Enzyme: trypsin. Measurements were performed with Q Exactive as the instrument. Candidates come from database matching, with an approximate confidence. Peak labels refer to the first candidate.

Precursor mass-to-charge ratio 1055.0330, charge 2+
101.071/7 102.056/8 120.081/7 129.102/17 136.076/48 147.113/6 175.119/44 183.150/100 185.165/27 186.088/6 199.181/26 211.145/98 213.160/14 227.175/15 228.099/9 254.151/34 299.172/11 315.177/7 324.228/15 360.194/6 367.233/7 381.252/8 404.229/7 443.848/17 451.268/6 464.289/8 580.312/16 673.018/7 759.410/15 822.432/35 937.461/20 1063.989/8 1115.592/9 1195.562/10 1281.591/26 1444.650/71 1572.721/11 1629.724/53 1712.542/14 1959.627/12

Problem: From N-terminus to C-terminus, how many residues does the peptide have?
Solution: 18 amino acid residues.

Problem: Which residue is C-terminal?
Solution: The residue is arginine (R).

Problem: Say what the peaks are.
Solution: 101.071 = Q immonium; 102.056 = E immonium; 129.102 = a2; 136.076 = Y immonium; 175.119 = y1; 183.150 = internal-PL-CO; 186.088 = internal-GQ; 199.181 = internal-LL-CO; 211.145 = internal-PL; 227.175 = internal-LL; 254.151 = b3; 299.172 = internal-LGQ; 324.228 = internal-PLL; 367.233 = b4; 451.268 = y3; 580.312 = y4; 822.432 = y6; 937.461 = y7; 1281.591 = y10; 1444.650 = y11; 1572.721 = y12; 1629.724 = y13

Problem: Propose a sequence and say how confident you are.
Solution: GVPLLGQYSQEDLEEYIR
How sure: 99%

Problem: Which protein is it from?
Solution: Uncharacterized protein (HMPREF9195_01175, A0AA87NQY7, Treponema medium), residues 310 to 327.

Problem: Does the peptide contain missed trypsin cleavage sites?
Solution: No missed cleavages.

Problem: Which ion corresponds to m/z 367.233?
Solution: Identity of m/z 367.233: b4 - the first 4 residues (GVPL), charge 1+.

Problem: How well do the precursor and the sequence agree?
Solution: Referenced to the computed m/z of 1055.0286, the error is +4.2 ppm.